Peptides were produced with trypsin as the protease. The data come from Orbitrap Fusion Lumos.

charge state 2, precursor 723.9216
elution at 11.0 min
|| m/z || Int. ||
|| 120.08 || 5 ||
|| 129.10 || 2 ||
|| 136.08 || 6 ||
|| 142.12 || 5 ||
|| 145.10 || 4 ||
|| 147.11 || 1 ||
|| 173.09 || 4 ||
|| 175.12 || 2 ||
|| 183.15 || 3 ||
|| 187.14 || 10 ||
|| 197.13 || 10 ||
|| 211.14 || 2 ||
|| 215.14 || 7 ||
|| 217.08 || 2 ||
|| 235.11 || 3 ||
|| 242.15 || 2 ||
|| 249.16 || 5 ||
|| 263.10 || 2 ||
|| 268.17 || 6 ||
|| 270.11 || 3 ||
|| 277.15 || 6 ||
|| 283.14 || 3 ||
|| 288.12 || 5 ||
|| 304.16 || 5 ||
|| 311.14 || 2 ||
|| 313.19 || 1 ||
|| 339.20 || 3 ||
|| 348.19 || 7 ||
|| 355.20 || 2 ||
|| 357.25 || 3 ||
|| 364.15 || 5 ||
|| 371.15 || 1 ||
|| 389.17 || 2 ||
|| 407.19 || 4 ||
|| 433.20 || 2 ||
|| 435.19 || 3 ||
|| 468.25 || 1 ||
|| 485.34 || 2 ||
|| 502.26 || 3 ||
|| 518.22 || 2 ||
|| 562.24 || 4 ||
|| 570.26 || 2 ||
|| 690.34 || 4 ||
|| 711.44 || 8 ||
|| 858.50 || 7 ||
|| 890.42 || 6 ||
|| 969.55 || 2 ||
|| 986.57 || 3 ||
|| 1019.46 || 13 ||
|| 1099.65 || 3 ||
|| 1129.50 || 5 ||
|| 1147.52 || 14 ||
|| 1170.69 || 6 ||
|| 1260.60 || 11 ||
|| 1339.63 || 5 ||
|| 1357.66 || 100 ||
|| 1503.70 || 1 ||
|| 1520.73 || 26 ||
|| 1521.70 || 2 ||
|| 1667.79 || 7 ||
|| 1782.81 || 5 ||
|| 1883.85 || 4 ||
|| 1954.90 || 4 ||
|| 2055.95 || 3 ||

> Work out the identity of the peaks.
| m/z | ion |
|---|---|
| 120.08 | imm. F |
| 129.10 | y_1-18 |
| 136.08 | imm. Y |
| 147.11 | y_1 |
| 249.16 | a_2 |
| 277.15 | b_2 |
| 348.19 | b_3 |
| 357.25 | y_3 |
| 485.34 | y_4 |
| 711.44 | y_6 |
| 858.50 | y_7 |
| 986.57 | y_8 |
| 1099.65 | y_9 |
| 1170.69 | y_10 |

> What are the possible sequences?
LYALQFPEKPLK (firm)

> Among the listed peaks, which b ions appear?
b2 and b3.